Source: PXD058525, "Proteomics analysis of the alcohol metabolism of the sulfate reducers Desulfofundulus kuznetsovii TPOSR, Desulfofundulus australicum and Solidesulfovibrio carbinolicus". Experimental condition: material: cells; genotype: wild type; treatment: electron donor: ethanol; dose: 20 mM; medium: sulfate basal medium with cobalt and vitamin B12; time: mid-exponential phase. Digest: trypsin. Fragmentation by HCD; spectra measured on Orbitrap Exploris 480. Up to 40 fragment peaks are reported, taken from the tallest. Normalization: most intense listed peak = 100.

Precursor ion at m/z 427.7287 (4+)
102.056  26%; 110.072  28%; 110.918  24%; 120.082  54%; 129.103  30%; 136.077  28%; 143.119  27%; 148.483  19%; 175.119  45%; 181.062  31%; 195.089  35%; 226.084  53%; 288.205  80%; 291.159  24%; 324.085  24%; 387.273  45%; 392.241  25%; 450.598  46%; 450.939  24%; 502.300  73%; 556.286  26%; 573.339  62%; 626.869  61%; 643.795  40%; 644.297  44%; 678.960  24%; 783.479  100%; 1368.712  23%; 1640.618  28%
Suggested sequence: ENDPFGHKPLADVIR (confidence 99%)
Mods: none
Molecular formula: C76H118N22O23
Calculated mass: 1706.8740 Da
Precursor error: +6.8 ppm
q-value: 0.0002
Protein: Radical SAM protein (C3Y92_18835, A0A4P6HPF7)
Residues: 42-56
Precursor neutral mass: 1706.886 Da
Annotation:
y(7)+: 783.48
y(2)+: 288.21
y(4)+: 502.30
y(5)+: 573.34
y(11)++: 626.87
imm F: 120.08
b(2)-H2O+: 226.08
y(12)+++: 450.60
y(1)+: 175.12
y(3)+: 387.27
int. GH: 195.09
imm H: 110.07
a(1)+: 102.06
y(7)++: 392.24